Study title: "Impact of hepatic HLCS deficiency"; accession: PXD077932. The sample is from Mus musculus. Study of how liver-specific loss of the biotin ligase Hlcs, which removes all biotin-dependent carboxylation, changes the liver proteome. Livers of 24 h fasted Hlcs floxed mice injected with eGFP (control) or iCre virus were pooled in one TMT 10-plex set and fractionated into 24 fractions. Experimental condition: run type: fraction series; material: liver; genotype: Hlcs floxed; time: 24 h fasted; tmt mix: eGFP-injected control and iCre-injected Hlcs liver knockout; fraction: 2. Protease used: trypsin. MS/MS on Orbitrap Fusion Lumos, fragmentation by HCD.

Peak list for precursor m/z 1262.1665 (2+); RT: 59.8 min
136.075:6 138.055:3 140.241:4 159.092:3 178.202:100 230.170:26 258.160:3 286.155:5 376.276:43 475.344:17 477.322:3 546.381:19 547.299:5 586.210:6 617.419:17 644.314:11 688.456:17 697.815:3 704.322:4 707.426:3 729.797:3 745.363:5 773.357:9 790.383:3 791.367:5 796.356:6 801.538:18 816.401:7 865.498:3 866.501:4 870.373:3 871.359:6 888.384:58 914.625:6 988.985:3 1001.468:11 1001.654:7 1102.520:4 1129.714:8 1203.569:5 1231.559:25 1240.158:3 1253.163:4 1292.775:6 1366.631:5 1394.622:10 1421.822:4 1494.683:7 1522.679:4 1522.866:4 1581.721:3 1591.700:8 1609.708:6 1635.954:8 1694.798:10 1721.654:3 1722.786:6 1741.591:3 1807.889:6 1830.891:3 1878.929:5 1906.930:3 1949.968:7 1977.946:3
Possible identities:
* VWSRDEDITEYQSILAAAVK(tmt) 99%
Calculated mass: 2522.3220 Da
Mass error: -1.4 ppm
Share of listed intensity explained: 72%
Cleavages seen: 16 of 19
From protein: Glutathione S-transferase kappa 1 (Gstk1, Q9DCM2)
Location: 125-144
Neutral mass: 2522.318 Da
Marked peaks:
136.075 6 Imm-Y
138.055 3 ?
140.241 4 ?
159.092 3 Imm-W
178.202 100 ?
230.170 26 cleaved tag
258.160 3 a2
286.155 5 b2
376.276 43 y1
475.344 17 y2
477.322 3 ?
546.381 19 y3
547.299 5 ?
586.210 6 ?
617.419 17 y4
644.314 11 b5
688.456 17 y5
697.815 3 b11++
704.322 4 ?
707.426 3 ?
729.797 3 ?
745.363 5 a6
773.357 9 b6
790.383 3 ?
791.367 5 ?
796.356 6 b13-H2O++
801.538 18 y6
816.401 7 ?
865.498 3 ?
866.501 4 ?
870.373 3 b7-H2O
871.359 6 b7-NH3
888.384 58 b7
914.625 6 y7
988.985 3 ?
1001.468 11 b8
1001.654 7 y8
1102.520 4 b9
1129.714 8 y9
1203.569 5 a10
1231.559 25 b10
1240.158 3 ?
1253.163 4 p-H2O++
1292.775 6 y10
1366.631 5 a11
1394.622 10 b11
1421.822 4 y11
1494.683 7 a12
1522.679 4 b12
1522.866 4 y12
1581.721 3 a13
1591.700 8 b13-H2O
1609.708 6 b13
1635.954 8 y13
1694.798 10 a14
1721.654 3 ?
1722.786 6 b14
1741.591 3 ?
1807.889 6 ?
1830.891 3 ?
1878.929 5 a16
1906.930 3 b16
1949.968 7 a17
1977.946 3 b17